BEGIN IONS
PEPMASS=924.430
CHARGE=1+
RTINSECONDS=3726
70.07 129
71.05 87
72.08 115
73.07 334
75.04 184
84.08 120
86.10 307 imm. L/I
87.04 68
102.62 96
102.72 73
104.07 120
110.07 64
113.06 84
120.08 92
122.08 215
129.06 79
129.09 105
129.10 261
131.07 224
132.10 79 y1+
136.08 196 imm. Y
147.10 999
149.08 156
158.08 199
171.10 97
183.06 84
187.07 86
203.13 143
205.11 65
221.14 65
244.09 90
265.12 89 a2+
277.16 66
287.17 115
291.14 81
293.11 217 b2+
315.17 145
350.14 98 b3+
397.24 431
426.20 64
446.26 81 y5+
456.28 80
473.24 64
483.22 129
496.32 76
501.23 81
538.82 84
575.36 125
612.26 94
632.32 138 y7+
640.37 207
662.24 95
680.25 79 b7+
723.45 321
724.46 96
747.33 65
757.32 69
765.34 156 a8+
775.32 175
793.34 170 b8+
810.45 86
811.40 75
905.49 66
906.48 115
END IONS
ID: YEGEGSGLI
Reliability: secure, 99%
Next best: none found
Backbone bonds with an ion: 5 of 8
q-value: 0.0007
Protein: NADH-ubiquinone oxidoreductase chain 6 (MT-ND6, P03923)
Location: 127-135
Neutral mass: 923.423 Da
Order taken from the database: Y1-E2, G5-G7

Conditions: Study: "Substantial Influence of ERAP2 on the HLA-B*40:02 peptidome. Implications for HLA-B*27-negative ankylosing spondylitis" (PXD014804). The sample was prepared from Homo sapiens. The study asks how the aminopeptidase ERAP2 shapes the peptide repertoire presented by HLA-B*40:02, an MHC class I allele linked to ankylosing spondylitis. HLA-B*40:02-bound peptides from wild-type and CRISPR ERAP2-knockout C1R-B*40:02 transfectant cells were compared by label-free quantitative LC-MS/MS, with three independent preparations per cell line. Take into account that no protease digestion was applied to these peptides. Recorded with HCD fragmentation (instrument: Q Exactive).